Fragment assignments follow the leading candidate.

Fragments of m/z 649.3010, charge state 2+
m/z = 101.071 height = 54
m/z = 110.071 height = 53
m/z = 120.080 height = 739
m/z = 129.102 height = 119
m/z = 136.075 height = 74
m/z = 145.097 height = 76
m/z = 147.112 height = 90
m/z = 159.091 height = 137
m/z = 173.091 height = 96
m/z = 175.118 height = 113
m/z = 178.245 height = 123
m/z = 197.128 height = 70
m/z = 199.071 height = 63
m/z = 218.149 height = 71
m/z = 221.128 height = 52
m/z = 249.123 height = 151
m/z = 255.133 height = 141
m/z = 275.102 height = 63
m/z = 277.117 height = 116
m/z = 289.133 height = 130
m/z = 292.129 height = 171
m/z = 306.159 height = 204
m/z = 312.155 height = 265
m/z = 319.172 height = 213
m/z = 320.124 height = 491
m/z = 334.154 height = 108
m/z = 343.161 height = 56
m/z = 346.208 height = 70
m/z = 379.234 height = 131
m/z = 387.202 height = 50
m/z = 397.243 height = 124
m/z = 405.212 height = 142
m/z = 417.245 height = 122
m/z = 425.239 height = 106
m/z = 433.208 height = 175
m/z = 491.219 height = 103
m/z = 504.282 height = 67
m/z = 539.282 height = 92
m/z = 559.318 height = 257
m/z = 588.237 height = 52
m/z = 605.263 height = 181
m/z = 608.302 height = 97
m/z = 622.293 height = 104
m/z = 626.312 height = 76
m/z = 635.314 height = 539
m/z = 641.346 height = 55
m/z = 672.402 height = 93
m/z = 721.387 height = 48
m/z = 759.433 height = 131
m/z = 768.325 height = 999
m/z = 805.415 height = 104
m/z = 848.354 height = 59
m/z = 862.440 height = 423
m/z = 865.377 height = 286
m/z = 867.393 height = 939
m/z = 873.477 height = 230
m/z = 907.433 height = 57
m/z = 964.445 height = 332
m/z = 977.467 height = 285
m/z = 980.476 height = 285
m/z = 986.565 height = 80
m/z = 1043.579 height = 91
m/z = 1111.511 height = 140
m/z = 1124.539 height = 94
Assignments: 120.080 -> imm(F), 159.091 -> imm(W), 175.118 -> y1, 306.159 -> a2, 334.154 -> b2, 343.161 -> VNE internal, 605.263 -> y5-17, 622.293 -> y5, 848.354 -> y7-17, 865.377 -> y7, 964.445 -> y8, 1111.511 -> y9
Candidate: WFVNEADNFR, probability 99%
Matched intensity: 22%
Cleavages seen: 5 of 9
Measured neutral mass: 1296.587 Da
Order not fixed by the main ion series: N4-E5, A6-F9

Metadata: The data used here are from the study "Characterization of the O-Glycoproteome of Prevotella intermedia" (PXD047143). Material from Prevotella intermedia ATCC 25611 = DSM 20706 was analysed. Sample details: strain: ATCC 25611. The digestion used trypsin. Instrument = Orbitrap Fusion Lumos.